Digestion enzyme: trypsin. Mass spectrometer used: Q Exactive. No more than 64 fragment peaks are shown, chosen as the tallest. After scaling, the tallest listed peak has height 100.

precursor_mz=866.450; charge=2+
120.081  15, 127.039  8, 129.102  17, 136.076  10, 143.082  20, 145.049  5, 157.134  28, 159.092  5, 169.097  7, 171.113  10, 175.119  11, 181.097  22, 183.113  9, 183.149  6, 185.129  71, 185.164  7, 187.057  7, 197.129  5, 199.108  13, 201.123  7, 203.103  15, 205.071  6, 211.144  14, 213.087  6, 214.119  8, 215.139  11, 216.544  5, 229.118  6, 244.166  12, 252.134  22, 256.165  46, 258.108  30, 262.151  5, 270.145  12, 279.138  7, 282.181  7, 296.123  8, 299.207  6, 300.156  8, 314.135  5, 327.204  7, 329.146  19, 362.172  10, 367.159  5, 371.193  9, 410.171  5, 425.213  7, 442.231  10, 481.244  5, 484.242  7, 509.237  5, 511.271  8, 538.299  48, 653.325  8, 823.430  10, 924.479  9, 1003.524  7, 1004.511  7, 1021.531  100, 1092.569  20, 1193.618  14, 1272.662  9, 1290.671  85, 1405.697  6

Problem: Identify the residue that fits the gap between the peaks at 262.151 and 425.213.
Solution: The spacing of 163.062 matches tyrosine (Y), whose residue mass is 163.063.

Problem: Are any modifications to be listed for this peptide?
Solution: No reportable modification.

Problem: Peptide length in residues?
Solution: 17 residues.

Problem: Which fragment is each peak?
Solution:
  136.076 immonium Y
  143.082 internal-AA
  157.134 a_2
  169.097 internal-AP
  171.113 internal-GL
  175.119 y_1
  181.097 internal-PT-H2O
  185.129 b_2
  199.108 internal-PT
  201.123 internal-LD-CO
  213.087 internal-DP
  214.119 internal-AAA
  229.118 internal-LD
  252.134 internal-PTA-H2O
  256.165 b_3
  258.108 internal-AAD
  262.151 y_2
  270.145 internal-PTA
  296.123 internal-DPT-H2O
  299.207 a_4
  314.135 internal-DPT
  327.204 b_4
  329.146 internal-AAAD
  371.193 internal-TAPT
  425.213 y_3
  442.231 b_5
  484.242 internal-PTGLD
  511.271 y_9(2+)
  538.299 y_4
  653.325 y_5
  823.430 y_7
  924.479 y_8
  1003.524 y_9-H2O
  1004.511 y_9-NH3
  1021.531 y_9
  1092.569 y_10
  1193.618 y_11
  1272.662 y_12-H2O
  1290.671 y_12
  1405.697 y_13

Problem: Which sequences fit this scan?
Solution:
1) LAAADPTAPTGLDLYSR (0.99)

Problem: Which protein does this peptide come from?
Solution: Mitochondrial carrier (AA0117_g4414, A0A177DGE3, Alternaria alternata), residues 22 to 38.

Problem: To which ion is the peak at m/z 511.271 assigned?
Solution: m/z: 511.271 | Ion: y_9(2+) | Description: the last 9 residues (PTGLDLYSR), charge 2+

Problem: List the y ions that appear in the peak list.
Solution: y1, y2, y3, y4, y5, y7, y8, y9, y10, y11, y12 and y13.